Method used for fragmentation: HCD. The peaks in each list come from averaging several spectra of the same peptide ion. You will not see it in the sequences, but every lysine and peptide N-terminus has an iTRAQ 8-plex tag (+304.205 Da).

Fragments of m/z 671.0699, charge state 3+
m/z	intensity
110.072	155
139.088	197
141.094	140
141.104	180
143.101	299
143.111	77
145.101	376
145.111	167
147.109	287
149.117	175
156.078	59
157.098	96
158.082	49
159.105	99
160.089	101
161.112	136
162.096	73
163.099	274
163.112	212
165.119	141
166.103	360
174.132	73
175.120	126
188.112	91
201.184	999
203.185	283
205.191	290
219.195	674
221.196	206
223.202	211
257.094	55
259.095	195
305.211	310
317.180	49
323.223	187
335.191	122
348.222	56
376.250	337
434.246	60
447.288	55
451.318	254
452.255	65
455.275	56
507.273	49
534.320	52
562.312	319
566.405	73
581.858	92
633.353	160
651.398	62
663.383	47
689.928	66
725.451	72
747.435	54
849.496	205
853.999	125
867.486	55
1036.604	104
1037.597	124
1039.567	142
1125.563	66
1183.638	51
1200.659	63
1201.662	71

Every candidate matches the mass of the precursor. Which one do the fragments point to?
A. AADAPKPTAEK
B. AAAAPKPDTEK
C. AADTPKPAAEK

AADAPKPTAEK, listed as A.

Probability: 99%
Peaks accounted for:
- y1, 451.318
- y3, 651.398
- y5, 849.496
- y7^2, 689.928
- y8^2, 725.451
- b1, 376.250
- b2, 447.288
- b3, 562.312
- b4, 633.353
- b6^2, 581.858
- a3, 534.320
- whole tag, 305.211